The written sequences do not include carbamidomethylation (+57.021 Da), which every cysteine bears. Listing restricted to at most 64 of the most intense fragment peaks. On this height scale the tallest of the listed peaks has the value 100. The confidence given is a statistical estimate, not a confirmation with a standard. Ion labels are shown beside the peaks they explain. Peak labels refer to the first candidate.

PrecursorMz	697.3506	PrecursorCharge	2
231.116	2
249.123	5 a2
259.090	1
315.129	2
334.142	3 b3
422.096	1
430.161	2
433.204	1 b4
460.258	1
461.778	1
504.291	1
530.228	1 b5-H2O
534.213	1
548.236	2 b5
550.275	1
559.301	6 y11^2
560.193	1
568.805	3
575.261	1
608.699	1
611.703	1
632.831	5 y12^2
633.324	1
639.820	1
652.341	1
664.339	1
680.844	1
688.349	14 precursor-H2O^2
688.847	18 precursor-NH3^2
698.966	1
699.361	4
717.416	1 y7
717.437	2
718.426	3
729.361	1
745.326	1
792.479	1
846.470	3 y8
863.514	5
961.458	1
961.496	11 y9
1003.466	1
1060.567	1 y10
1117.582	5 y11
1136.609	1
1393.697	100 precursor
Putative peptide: EFGVDENGKATVK [secure, 99%]
Chemical formula: C60H96N16O22
Monoisotopic mass: 1392.6885 Da
Precursor mass error: -1.3 ppm
Protein match: 30S ribosomal protein S1 (CCNA_03702, A0A0H3CCW5)
Position in protein: 61-73
Measured neutral mass: 1392.687 Da
Residues whose order the peaks leave open: N7-K13

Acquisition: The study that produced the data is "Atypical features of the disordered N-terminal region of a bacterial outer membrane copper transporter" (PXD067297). Origin (species): Caulobacter vibrioides NA1000. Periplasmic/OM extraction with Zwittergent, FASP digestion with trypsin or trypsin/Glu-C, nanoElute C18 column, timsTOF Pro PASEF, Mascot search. Sample details: strain: NA1000; medium: PYE. The proteins had been digested by trypsin. Acquisition was done on timsTOF Pro.